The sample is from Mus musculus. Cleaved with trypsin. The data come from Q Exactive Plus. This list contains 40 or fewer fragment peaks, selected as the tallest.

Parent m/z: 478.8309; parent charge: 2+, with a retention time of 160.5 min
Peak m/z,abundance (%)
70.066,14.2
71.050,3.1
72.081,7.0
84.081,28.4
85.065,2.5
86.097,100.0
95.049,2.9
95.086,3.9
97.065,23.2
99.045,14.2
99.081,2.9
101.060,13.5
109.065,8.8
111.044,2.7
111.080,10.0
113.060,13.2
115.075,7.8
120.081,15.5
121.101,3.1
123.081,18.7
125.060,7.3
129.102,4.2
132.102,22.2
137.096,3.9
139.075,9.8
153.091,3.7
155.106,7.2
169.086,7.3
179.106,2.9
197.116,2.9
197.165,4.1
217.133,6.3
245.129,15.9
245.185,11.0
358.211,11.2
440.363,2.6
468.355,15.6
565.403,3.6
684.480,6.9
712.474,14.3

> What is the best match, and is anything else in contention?
  KILIPFLL, probability 99%

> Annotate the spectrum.
  70.066 P immonium
  84.081 K-NH3 immonium
  86.097 L/I immonium
  120.081 F immonium
  132.102 y1
  217.133 int. PF-CO
  245.129 int. PF
  245.185 y2
  358.211 int. IPF
  468.355 b4
  565.403 b5
  684.480 a6
  712.474 b6